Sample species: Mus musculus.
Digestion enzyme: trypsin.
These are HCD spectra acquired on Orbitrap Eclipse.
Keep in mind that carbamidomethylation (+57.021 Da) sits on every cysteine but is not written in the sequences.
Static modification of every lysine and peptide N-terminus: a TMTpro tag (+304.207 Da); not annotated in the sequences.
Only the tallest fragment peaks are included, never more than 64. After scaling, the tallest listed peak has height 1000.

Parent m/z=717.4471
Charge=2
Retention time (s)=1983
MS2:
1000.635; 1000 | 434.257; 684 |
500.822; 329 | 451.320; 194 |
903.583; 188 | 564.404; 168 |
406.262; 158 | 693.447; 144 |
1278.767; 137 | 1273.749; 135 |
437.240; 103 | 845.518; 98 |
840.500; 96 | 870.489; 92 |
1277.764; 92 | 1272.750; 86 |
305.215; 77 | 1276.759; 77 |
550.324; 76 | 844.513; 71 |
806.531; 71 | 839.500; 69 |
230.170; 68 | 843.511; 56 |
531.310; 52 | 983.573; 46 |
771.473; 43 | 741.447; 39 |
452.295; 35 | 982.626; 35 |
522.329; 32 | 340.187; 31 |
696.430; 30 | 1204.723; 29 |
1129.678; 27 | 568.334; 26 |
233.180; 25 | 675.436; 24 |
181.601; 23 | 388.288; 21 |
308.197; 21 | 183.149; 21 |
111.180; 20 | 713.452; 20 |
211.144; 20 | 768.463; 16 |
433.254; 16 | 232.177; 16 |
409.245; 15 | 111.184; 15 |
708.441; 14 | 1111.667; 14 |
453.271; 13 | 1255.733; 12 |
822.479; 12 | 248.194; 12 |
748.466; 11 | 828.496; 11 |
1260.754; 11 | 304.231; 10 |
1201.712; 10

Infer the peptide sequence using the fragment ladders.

With a charge of 2+, the precursor at m/z 717.4471 amounts to 1432.880 Da as a neutral molecule.

y ions in order from the C-terminus, measured from water plus a proton (19.018):
y1 451.320: +432.302 = K(+304.21)
y2 564.404: +113.084 = L/I
y3 693.447: +129.043 = E
y4 806.531: +113.084 = L/I
y5 903.583: +97.052 = P
y6 1000.635: +97.052 = P
The whole peptide (MH+) lies 433.25 above the last y ion, matching E with the terminal +304.21

b ions read from the N-terminal end; the starting point is a proton (1.007):
b1 434.257: +433.250 = E with the terminal +304.21
b2 531.310: +97.053 = P
b4 741.447: +210.137 = a gap that fits L/I + P (order open)
b5 870.489: +129.042 = E
b6 983.573: +113.084 = L/I
MH+ - H2O - last b ion: 432.30 = K(+304.21)

EPPLELK, calculated mass 1432.879 Da, is the peptide that was matched. Note that the steps do not separate L from I.

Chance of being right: 0.99
What each peak is: int(PL-CO) (183.149) | int(PL) (211.144) | whole tag (305.215) | int(PPL) (308.197) | int(PLE) (340.187) | a1+ (406.262) | b1+ (434.257) | int(PPLE) (437.240) | y1+ (451.320) | y5++ (452.295) | int(PLEL) (453.271) | y6++ (500.822) | b2+ (531.310) | int(PPLEL) (550.324) | y2+ (564.404) | y3-H2O+ (675.436) | y3+ (693.447) | precursor-H2O++ (708.441) | a4+ (713.452) | b4+ (741.447) | y4+ (806.531) | b5+ (870.489) | y5+ (903.583) | y6-H2O+ (982.626) | b6+ (983.573) | y6+ (1000.635)